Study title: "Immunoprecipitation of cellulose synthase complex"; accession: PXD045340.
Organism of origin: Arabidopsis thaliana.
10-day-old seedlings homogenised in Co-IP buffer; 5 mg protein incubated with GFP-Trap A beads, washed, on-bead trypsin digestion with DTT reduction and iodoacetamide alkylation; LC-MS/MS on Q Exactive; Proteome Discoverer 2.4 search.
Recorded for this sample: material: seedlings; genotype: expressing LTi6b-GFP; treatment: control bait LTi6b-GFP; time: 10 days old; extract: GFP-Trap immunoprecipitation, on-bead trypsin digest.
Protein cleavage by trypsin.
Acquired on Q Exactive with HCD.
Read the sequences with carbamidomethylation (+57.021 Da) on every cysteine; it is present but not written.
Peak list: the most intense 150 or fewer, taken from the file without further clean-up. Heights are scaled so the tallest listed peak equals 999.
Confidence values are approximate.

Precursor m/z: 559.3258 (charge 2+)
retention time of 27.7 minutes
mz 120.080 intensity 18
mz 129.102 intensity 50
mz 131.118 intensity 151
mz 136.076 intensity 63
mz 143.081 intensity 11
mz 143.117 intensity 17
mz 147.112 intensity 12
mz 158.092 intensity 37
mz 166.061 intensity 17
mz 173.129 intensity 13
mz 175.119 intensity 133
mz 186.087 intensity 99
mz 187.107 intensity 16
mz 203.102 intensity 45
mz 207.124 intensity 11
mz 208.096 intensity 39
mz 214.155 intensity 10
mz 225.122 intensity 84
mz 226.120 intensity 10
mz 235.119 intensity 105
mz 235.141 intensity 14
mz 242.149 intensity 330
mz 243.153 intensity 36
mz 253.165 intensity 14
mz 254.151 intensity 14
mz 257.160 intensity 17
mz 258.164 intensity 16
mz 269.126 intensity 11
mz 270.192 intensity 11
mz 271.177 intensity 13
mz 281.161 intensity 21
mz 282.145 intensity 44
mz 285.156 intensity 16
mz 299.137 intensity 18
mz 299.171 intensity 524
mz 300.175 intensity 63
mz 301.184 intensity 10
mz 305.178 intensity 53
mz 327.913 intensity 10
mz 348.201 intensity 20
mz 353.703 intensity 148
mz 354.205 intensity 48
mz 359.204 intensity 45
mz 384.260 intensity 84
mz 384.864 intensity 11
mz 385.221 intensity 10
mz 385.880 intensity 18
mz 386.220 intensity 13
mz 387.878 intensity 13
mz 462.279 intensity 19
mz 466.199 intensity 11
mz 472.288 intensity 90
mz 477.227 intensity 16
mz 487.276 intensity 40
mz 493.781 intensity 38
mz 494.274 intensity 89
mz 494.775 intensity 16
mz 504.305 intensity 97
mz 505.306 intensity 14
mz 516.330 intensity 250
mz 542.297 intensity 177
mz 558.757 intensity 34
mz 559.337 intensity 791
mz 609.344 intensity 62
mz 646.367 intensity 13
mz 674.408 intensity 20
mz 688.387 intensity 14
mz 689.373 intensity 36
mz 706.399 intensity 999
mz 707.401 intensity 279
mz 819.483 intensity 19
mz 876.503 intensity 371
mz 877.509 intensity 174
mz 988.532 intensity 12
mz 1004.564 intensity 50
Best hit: IQGIPHLRPS
Match confidence: secure, 99%
Molecular formula: C50H84N16O13; Calculated monoisotopic mass: 1116.6404 Da; Precursor mass error: -3.0 ppm; Share of listed intensity explained: 65%; Cleavages seen: 8 of 9; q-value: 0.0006; Neutral mass: 1116.637 Da; Residues the ladder does not order: P9-S10
Peak assignments:
y6+: 706.399
b3+: 299.171
y8+: 876.503
b2+: 242.149
y6+ isotope: 707.401
y8+ isotope: 877.509
y6++: 353.703
int. PH: 235.119
int. QG: 186.087
int. PHLR: 504.305
y4+: 472.288
y9-NH3++: 494.274
b2-NH3+: 225.122
b3+ isotope: 300.175
y5+: 609.344
y5++: 305.178
y9+: 1004.564
y6++ isotope: 354.205
y3+: 359.204
y2+: 203.102
b3-NH3+: 282.145
y9-H2O++: 493.781
int. QG-CO: 158.092
b2+ isotope: 243.153
y6-NH3+: 689.373
b3-H2O+: 281.161
int. IPH: 348.201
y7+: 819.483
y9-NH3++ isotope: 494.775
int. PHLR isotope: 505.306
y6-H2O+: 688.387
b6+: 646.367
a3+: 271.177
int. LR: 270.192
int. PH-CO: 207.124
a2+: 214.155